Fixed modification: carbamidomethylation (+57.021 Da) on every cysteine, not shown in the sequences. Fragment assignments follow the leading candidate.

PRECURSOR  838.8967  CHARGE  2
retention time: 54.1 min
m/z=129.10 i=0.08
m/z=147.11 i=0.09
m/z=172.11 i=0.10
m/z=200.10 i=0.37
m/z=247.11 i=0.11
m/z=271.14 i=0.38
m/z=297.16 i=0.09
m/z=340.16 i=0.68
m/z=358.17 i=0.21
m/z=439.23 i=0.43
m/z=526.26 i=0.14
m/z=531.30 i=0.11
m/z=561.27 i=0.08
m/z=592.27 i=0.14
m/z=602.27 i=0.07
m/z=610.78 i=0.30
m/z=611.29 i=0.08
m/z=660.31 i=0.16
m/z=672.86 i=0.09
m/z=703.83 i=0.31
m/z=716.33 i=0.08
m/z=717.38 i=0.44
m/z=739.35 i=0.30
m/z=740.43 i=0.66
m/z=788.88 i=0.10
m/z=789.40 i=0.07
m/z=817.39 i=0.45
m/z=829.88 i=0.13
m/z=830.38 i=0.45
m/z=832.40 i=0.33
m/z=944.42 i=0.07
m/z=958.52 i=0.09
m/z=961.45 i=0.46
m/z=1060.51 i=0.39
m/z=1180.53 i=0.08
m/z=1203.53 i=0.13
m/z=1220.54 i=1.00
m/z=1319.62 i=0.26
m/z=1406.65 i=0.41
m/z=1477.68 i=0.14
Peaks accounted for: 147.11 (y1 +K), 531.30 (y4 +NNR), 717.38 (y5 +W), 832.40 (y6 +D), 961.45 (y7 +E), 1060.51 (y8 +V), 1220.54 (y9 +C), 610.78 (y9²⁺), 1319.62 (y10 +V), 660.31 (y10²⁺), 1406.65 (y11 +S), 703.83 (y11²⁺), 1477.68 (y12 +A), 739.35 (y12²⁺), 788.88 (y13²⁺ +V), 200.10 (b2 +[Carbamyl]-GV), 271.14 (b3 +A), 358.17 (b4 +S), 716.33 (b7 +VCV), 129.10 (y1-H2O), 944.42 (y7-NH3), 1203.53 (y9-NH3), 602.27 (y9-NH3²⁺), 340.16 (b4-H2O), 439.23 (b5-H2O), 172.11 (a2), 829.88 (precursor-H2O²⁺), 830.38 (precursor-NH3²⁺)
Possible sequences:
* [Carbamyl]-GVASVCVEDWNNRK	0.90
Modifications: carbamylation on the N-terminus
Chemical formula: C69H109N23O24S
Monoisotopic mass: 1675.7737 Da
Matched intensity: 79%
Order not shown by the fragments: N11-R13

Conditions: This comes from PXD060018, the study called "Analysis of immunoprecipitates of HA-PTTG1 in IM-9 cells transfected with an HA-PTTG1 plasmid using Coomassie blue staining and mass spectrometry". The specimen is from Homo sapiens. Sample details: strain: IM-9; material: cells; genotype: overexpression of HA-PTTG1; treatment: anti-HA immunoprecipitation (bait HA-PTTG1); extract: anti-HA agarose immunoprecipitate, SDS-PAGE gel bands. Digestion enzyme: trypsin. The mass spectrometer used was LTQ Orbitrap, with HCD as the fragmentation method.